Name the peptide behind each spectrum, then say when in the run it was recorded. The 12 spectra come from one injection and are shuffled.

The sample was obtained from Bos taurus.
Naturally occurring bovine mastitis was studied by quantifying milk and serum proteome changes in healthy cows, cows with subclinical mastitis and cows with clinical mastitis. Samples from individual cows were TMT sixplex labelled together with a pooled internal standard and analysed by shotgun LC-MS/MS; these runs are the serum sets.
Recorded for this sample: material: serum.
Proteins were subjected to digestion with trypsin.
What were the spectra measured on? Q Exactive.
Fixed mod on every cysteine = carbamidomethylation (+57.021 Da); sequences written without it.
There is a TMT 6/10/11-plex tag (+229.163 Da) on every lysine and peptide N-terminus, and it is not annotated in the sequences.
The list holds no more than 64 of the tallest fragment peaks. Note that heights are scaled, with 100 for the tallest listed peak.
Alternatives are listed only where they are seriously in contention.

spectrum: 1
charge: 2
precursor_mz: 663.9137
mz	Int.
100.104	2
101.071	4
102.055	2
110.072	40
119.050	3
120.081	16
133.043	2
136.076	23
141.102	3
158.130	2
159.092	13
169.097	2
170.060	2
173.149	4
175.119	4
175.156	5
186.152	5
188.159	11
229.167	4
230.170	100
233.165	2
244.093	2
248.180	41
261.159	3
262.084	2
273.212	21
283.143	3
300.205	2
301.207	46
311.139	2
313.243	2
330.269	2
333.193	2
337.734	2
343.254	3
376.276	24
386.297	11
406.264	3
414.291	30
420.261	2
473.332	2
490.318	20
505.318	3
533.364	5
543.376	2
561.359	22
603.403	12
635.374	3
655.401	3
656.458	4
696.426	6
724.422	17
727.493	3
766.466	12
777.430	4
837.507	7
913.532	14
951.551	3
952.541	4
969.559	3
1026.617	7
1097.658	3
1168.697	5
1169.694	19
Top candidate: AIFYINK
Match confidence: 99%
Marked peaks: 376.28 = y1, 490.32 = y2, 603.40 = y3, 766.47 = y4, 913.53 = y5, 1026.62 = y6, 301.21 = b1, 414.29 = b2, 561.36 = b3, 724.42 = b4, 837.51 = b5, 951.55 = b6, 273.21 = a1, 386.30 = a2, 533.36 = a3, 696.43 = a4, 655.40 = precursor-NH3^2, 233.17 = internal-IF-CO, 261.16 = internal-IF, 283.14 = internal-FY-CO, 311.14 = internal-FY, 120.08 = immonium F, 136.08 = immonium Y, 230.17 = tag ion
Recorded at 80.6 min

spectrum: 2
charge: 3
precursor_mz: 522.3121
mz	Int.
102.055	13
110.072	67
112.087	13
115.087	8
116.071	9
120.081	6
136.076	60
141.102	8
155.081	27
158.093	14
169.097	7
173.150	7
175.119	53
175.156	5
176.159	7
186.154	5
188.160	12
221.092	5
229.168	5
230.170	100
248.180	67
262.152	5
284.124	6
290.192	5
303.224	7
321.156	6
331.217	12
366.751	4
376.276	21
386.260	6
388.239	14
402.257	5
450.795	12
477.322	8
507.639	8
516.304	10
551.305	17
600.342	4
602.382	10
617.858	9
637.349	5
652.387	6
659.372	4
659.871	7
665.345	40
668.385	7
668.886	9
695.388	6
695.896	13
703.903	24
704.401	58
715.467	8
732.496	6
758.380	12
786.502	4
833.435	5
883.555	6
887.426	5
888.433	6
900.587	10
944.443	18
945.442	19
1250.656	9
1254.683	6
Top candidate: TGYNPALKSR
Match confidence: 99%
Marked peaks: 175.12 = y1, 262.15 = y2, 732.50 = y4, 366.75 = y4^2, 900.59 = y6, 450.80 = y6^2, 617.86 = y9^2, 331.22 = b1, 388.24 = b2, 551.31 = b3, 665.35 = b4, 833.44 = b6, 652.39 = b8^2, 158.09 = y1-NH3, 602.38 = y3-NH3, 715.47 = y4-NH3, 786.50 = y5-NH3, 883.56 = y6-NH3, 303.22 = a1, 637.35 = a4, 516.30 = precursor-H2O^3, 112.09 = immonium R-NH3, 136.08 = immonium Y, 230.17 = tag ion
Recorded at 51.3 min

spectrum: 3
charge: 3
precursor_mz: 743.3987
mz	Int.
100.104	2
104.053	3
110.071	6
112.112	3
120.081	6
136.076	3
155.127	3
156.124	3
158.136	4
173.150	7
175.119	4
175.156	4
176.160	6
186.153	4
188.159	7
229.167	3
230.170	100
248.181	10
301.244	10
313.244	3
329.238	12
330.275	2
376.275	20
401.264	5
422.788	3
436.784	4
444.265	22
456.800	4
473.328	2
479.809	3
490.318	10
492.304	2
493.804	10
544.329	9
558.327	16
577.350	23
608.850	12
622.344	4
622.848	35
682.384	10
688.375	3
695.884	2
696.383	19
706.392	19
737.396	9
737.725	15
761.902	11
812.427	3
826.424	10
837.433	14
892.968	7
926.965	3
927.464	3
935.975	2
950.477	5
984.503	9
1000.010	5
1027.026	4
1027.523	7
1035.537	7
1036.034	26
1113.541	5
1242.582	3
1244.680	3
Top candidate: VDKANEEFMESNK
Match confidence: 99%
Marked peaks: 376.28 = y1, 490.32 = y2, 577.35 = y3, 706.39 = y4, 837.43 = y5, 984.50 = y6, 1113.54 = y7, 1242.58 = y8, 892.97 = y11^2, 950.48 = y12^2, 329.24 = b1, 444.27 = b2, 401.26 = b3^2, 436.78 = b4^2, 493.80 = b5^2, 558.33 = b6^2, 1244.68 = b7, 622.85 = b7^2, 696.38 = b8^2, 761.90 = b9^2, 826.42 = b10^2, 926.97 = b12^2, 301.24 = a1, 737.40 = precursor-H2O^3, 737.73 = precursor-NH3^3, 544.33 = internal-DKA, 104.05 = immonium M, 120.08 = immonium F, 230.17 = tag ion, 927.46 = b12^2 M+1
Recorded at 64.8 min

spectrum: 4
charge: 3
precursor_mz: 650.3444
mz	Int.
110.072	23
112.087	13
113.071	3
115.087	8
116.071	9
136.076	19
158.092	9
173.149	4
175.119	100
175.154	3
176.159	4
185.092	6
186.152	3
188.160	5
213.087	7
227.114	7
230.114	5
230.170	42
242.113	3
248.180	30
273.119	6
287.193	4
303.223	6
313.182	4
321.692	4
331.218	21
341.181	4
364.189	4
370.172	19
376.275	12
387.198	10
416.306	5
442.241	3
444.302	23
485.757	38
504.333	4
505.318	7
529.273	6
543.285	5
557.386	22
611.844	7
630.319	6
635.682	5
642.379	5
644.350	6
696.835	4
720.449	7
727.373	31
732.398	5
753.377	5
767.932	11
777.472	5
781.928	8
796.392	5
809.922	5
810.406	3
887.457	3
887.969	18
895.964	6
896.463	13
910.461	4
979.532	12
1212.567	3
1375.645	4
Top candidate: TIIYGDSSRPSGVPDR
Match confidence: 90%
Marked peaks: 175.12 = y1, 387.20 = y3, 543.29 = y5, 630.32 = y6, 727.37 = y7, 364.19 = y7^2, 442.24 = y8^2, 485.76 = y9^2, 529.27 = y10^2, 696.84 = y13^2, 753.38 = y14^2, 809.92 = y15^2, 331.22 = b1, 444.30 = b2, 557.39 = b3, 720.45 = b4, 777.47 = b5, 979.53 = b7, 781.93 = b13^2, 887.97 = b15^2, 158.09 = y1-NH3, 273.12 = y2-NH3, 370.17 = y3-NH3, 1212.57 = y12-NH3, 303.22 = a1, 416.31 = a2, 644.35 = precursor-H2O^3, 185.09 = internal-PS, 213.09 = internal-PD, 242.11 = internal-PSG, 341.18 = internal-PSGV, 112.09 = immonium R-NH3, 136.08 = immonium Y, 230.17 = tag ion
Recorded at 58.8 min

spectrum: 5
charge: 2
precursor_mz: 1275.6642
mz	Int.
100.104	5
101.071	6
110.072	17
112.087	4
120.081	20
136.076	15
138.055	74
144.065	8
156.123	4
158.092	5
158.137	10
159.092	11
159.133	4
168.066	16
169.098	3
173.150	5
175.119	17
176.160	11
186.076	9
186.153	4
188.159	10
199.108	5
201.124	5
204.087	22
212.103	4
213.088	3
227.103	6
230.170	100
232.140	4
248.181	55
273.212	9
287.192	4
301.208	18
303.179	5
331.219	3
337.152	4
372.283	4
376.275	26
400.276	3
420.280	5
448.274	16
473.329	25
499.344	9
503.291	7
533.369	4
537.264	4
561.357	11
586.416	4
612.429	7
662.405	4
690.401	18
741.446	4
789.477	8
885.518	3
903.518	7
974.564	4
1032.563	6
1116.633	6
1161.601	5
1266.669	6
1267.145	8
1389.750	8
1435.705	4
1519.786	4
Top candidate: AFLEVNEEGSEAAASTVISIAGR
Match confidence: 99%
Marked peaks: 175.12 = y1, 232.14 = y2, 303.18 = y3, 503.29 = y5, 974.56 = y10, 1116.63 = y12, 1389.75 = y15, 301.21 = b1, 448.27 = b2, 561.36 = b3, 690.40 = b4, 789.48 = b5, 903.52 = b6, 1032.56 = b7, 1161.60 = b8, 158.09 = y1-NH3, 885.52 = b6-H2O, 273.21 = a1, 420.28 = a2, 533.37 = a3, 662.41 = a4, 1266.67 = precursor-H2O^2, 1267.15 = precursor-NH3^2, 112.09 = immonium R-NH3, 120.08 = immonium F, 230.17 = tag ion
Recorded at 98.7 min

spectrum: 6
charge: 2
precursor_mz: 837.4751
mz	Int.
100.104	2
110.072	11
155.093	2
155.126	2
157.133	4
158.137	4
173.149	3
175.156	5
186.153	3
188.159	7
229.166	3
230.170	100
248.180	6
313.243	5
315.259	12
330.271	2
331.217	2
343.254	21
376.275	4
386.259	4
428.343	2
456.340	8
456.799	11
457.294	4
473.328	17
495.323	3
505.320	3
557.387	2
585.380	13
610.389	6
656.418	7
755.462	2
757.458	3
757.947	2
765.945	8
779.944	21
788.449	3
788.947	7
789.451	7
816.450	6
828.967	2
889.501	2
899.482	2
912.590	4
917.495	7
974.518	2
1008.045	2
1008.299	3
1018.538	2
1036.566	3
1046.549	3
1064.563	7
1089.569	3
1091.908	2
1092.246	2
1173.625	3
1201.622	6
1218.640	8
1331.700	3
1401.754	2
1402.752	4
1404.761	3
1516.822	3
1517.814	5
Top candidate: LLEACTFHKP
Match confidence: 99%
Marked peaks: 473.33 = y2, 610.39 = y3, 757.46 = y4, 1018.54 = y6, 1089.57 = y7, 1331.70 = y9, 343.25 = b1, 456.34 = b2, 585.38 = b3, 656.42 = b4, 816.45 = b5, 917.50 = b6, 1064.56 = b7, 1201.62 = b8, 779.94 = b9^2, 899.48 = b6-H2O, 1046.55 = b7-H2O, 315.26 = a1, 428.34 = a2, 557.39 = a3, 788.45 = a5, 889.50 = a6, 1036.57 = a7, 1173.63 = a8, 828.97 = precursor-NH3^2, 110.07 = immonium H, 230.17 = tag ion
Recorded at 71.0 min

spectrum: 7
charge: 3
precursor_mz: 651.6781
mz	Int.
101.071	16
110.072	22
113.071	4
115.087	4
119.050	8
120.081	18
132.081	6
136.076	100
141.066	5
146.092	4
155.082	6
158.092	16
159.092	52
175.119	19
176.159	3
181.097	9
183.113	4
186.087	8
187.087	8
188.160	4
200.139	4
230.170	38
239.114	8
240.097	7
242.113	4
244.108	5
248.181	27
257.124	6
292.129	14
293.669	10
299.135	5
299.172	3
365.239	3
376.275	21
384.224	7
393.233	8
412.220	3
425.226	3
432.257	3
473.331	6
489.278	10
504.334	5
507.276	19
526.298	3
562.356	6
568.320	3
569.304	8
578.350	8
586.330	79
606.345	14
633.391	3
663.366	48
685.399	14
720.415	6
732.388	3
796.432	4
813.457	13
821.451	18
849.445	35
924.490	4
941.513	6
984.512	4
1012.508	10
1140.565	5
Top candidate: YNVGWYQQVPGSGLR
Match confidence: 99%
Marked peaks: 175.12 = y1, 432.26 = y4, 489.28 = y5, 586.33 = y6, 293.67 = y6^2, 685.40 = y7, 813.46 = y8, 941.51 = y9, 393.23 = b1, 507.28 = b2, 606.35 = b3, 663.37 = b4, 849.45 = b5, 1012.51 = b6, 1140.57 = b7, 158.09 = y1-NH3, 568.32 = y6-H2O, 569.30 = y6-NH3, 796.43 = y8-NH3, 924.49 = y9-NH3, 365.24 = a1, 578.35 = a3, 821.45 = a5, 984.51 = a6, 155.08 = internal-PG, 242.11 = internal-PGS, 244.11 = internal-GW, 257.12 = internal-QQ, 292.13 = internal-YQ, 299.14 = internal-PGSG, 412.22 = internal-PGSGL, 101.07 = immonium Q, 136.08 = immonium Y, 159.09 = immonium W, 230.17 = tag ion
Recorded at 81.2 min

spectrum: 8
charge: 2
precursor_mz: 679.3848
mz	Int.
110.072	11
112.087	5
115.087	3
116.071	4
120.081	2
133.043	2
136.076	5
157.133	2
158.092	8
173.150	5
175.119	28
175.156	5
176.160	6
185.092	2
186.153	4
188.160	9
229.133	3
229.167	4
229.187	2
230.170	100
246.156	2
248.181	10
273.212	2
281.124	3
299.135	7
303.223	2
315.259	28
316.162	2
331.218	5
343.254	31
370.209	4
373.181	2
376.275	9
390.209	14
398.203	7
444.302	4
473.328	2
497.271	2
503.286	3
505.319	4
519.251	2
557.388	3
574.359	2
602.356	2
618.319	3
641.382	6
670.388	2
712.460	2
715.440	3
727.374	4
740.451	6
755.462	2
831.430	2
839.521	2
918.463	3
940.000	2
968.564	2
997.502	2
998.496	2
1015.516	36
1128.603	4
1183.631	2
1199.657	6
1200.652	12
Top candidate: LPSNVVEGSAR
Match confidence: 99%
Marked peaks: 175.12 = y1, 246.16 = y2, 390.21 = y4, 519.25 = y5, 618.32 = y6, 831.43 = y8, 918.46 = y9, 1015.52 = y10, 343.25 = b1, 641.38 = b4, 740.45 = b5, 839.52 = b6, 968.56 = b7, 158.09 = y1-NH3, 229.13 = y2-NH3, 316.16 = y3-NH3, 373.18 = y4-NH3, 997.50 = y10-H2O, 998.50 = y10-NH3, 315.26 = a1, 712.46 = a5, 185.09 = internal-PS, 281.12 = internal-PSN-H2O, 299.14 = internal-PSN, 398.20 = internal-PSNV, 497.27 = internal-PSNVV, 112.09 = immonium R-NH3, 230.17 = tag ion
Recorded at 61.9 min

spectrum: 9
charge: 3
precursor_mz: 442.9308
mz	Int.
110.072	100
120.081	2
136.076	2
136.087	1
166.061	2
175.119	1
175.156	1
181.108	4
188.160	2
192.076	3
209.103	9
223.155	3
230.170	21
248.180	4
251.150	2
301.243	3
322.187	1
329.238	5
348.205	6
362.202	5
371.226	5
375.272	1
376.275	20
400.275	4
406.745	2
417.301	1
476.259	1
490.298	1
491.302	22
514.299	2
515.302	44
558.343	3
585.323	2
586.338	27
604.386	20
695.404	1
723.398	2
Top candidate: VADAHLDK
Match confidence: 99%
Marked peaks: 376.28 = y1, 491.30 = y2, 604.39 = y3, 371.23 = y4^2, 406.75 = y5^2, 329.24 = b1, 400.28 = b2, 515.30 = b3, 586.34 = b4, 723.40 = b5, 362.20 = b5^2, 476.26 = b7^2, 301.24 = a1, 558.34 = a4, 695.40 = a5, 181.11 = internal-AH-CO, 209.10 = internal-AH, 223.16 = internal-HL-CO, 251.15 = internal-HL, 322.19 = internal-AHL, 110.07 = immonium H, 230.17 = tag ion
Recorded at 53.6 min

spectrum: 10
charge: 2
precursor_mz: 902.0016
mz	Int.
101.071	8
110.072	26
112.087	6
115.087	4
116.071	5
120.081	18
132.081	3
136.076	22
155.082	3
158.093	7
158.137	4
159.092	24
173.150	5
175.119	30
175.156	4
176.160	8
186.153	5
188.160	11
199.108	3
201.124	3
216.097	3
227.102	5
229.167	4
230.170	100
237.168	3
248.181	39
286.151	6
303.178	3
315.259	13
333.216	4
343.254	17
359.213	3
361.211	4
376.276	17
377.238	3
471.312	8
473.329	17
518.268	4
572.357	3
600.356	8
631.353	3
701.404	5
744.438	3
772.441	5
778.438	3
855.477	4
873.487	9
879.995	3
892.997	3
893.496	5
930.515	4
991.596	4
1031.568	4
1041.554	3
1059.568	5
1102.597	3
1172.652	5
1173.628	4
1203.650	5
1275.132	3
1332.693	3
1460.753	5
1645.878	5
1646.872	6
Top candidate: LQETATWLLSQQR
Match confidence: 99%
Marked peaks: 175.12 = y1, 303.18 = y2, 518.27 = y4, 631.35 = y5, 744.44 = y6, 930.52 = y7, 1031.57 = y8, 1102.60 = y9, 1203.65 = y10, 1332.69 = y11, 1460.75 = y12, 343.25 = b1, 471.31 = b2, 600.36 = b3, 701.40 = b4, 772.44 = b5, 873.49 = b6, 1059.57 = b7, 1172.65 = b8, 158.09 = y1-NH3, 286.15 = y2-NH3, 855.48 = b6-H2O, 1041.55 = b7-H2O, 315.26 = a1, 572.36 = a3, 893.00 = precursor-H2O^2, 893.50 = precursor-NH3^2, 101.07 = immonium Q, 112.09 = immonium R-NH3, 159.09 = immonium W, 230.17 = tag ion
Recorded at 92.4 min

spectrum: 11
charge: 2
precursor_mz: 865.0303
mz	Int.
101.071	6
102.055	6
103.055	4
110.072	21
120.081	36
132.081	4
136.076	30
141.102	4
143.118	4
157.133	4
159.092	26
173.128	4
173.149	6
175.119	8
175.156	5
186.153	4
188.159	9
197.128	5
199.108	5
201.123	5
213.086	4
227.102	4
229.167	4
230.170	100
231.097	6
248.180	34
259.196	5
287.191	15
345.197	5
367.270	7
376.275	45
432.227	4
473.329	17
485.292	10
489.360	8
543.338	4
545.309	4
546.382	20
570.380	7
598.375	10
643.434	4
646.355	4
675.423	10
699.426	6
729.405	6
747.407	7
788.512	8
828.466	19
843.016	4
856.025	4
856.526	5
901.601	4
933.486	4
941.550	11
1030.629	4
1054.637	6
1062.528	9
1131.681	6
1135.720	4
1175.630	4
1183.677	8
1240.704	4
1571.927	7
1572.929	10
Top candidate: GPTLTEILEGLK
Match confidence: 99%
Marked peaks: 376.28 = y1, 489.36 = y2, 546.38 = y3, 675.42 = y4, 788.51 = y5, 1030.63 = y7, 1131.68 = y8, 287.19 = b1, 485.29 = b3, 598.38 = b4, 699.43 = b5, 828.47 = b6, 941.55 = b7, 1054.64 = b8, 1183.68 = b9, 1240.70 = b10, 259.20 = a1, 570.38 = a4, 856.03 = precursor-H2O^2, 102.06 = immonium E, 230.17 = tag ion, 856.53 = precursor-H2O^2 M+1
Further peaks fit a co-eluting peptide: DSITTWEILAVSLSDKK, 3+, precursor 865.17. Ions: 432.23 = b2, 545.31 = b3, 747.41 = b5, 933.49 = b6, 1062.53 = b7
Recorded at 102.9 min

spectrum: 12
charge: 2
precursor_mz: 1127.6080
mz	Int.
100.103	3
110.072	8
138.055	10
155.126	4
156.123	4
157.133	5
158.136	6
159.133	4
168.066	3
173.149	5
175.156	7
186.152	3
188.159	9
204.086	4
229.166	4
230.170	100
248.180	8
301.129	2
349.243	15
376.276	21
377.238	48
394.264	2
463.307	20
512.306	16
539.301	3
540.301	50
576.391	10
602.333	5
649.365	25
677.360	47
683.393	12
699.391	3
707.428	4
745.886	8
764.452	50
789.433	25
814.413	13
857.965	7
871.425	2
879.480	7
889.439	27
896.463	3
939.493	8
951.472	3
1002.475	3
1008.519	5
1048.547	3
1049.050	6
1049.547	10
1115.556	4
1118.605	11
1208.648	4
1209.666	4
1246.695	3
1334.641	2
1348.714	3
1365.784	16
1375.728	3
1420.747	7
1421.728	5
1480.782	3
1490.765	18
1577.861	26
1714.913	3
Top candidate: FYHPDKEDGMLSK
Match confidence: 99%
Marked peaks: 376.28 = y1, 463.31 = y2, 576.39 = y3, 707.43 = y4, 764.45 = y5, 879.48 = y6, 1008.52 = y7, 1365.78 = y8, 683.39 = y8^2, 1577.86 = y10, 789.43 = y10^2, 1714.91 = y11, 857.97 = y11^2, 939.49 = y12^2, 377.24 = b1, 540.30 = b2, 677.36 = b3, 889.44 = b5, 1246.70 = b6, 1375.73 = b7, 1490.77 = b8, 745.89 = b8^2, 896.46 = b11^2, 871.43 = b5-H2O, 349.24 = a1, 512.31 = a2, 649.37 = a3, 1118.61 = precursor-H2O^2, 301.13 = internal-YH, 602.33 = internal-DKE, 699.39 = internal-PDKE, 814.41 = internal-PDKED, 110.07 = immonium H, 230.17 = tag ion
Recorded at 67.0 min